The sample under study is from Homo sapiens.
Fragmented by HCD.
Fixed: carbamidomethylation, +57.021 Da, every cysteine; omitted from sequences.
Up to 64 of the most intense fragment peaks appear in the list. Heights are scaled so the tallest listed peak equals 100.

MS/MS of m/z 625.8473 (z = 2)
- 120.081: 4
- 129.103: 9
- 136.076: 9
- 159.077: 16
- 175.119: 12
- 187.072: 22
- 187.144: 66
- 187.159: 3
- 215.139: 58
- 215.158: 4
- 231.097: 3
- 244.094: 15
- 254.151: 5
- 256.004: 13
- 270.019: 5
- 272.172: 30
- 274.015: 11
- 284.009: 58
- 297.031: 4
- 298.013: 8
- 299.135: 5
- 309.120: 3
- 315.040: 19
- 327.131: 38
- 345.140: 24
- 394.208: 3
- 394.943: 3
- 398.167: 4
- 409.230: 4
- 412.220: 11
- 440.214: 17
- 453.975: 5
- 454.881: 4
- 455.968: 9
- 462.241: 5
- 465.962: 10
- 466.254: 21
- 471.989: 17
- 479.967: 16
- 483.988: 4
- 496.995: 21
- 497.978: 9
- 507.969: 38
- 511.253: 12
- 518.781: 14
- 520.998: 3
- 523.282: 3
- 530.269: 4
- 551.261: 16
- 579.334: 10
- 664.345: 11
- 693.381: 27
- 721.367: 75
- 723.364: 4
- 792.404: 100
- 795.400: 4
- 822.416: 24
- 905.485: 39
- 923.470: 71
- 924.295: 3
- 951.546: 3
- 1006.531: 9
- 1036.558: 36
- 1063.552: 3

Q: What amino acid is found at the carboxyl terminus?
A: R (arginine).

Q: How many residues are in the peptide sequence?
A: Peptide length = 11 residues.

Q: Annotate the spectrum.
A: 175.119 y1, 187.144 a2, 215.139 b2, 272.172 y2, 327.131 int(TEN-18), 345.140 int(TEN), 409.230 y3, 462.241 y8^2+, 466.254 y4, 518.781 y9^2+, 530.269 b10-17^2+, 579.334 y5, 693.381 y6, 822.416 y7, 923.470 y8, 1036.558 y9

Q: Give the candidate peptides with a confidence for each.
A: TLITENLGHPR (confidence 0.99)

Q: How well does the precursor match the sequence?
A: The computed m/z is 625.8462; the error is therefore +1.7 ppm.